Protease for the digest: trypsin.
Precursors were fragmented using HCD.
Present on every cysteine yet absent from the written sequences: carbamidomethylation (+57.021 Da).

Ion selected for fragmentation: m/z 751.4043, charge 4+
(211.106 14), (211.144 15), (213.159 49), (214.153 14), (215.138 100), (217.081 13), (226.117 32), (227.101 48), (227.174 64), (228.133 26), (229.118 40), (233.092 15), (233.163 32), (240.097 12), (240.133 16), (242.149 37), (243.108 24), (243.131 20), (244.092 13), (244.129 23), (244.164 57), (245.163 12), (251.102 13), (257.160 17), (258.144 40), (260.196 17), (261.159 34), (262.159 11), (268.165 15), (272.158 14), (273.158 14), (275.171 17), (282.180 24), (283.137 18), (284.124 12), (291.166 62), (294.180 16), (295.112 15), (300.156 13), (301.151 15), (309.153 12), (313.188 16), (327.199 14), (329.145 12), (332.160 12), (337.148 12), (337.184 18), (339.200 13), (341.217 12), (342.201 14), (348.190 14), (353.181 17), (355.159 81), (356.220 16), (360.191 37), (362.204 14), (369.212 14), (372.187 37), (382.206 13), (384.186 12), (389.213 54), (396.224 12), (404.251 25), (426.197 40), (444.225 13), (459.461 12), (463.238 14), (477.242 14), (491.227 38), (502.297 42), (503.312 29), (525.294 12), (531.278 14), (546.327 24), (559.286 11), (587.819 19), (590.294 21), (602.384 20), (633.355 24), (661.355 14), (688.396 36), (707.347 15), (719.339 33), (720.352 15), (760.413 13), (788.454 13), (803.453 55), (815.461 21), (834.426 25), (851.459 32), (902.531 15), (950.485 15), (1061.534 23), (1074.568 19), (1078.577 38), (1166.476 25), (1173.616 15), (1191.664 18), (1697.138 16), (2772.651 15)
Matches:
1. LLEPVYMVEIQAPEQALGGIYSVLNQK [good]
Formula: C137H220N32O41S; Error: +1.5 ppm; Share of listed intensity explained: 38%; Bonds covered: 11 of 26; Measured neutral mass: 3001.588 Da
Ions assigned:
  227.17 b2+
  228.13 int(LGG)
  242.15 int(ALG)
  257.16 y2-H2O+
  258.14 y2-NH3+
  275.17 y2+
  313.19 int(IQA)
  327.20 int(VLN)
  329.15 int(EQA)
  337.15 int(PEQ-H2O)
  341.22 int(LGGI)
  342.20 int(VEI)
  355.16 int(PEQ)
  356.22 b3+
  360.19 int(PVY)
  372.19 y3-NH3+
  389.21 y3+
  426.20 int(QAPE)
  491.23 int(PVYM)
  502.30 y4+
  531.28 y10-NH3++
  587.82 y11-NH3++
  590.29 int(PVYMV)
  688.40 y6+
  719.34 int(PVYMVE)
  760.41 y14++
  834.43 y7-NH3+
  851.46 y7+
  1074.57 b9+
  1078.58 y10+
  1191.66 y11+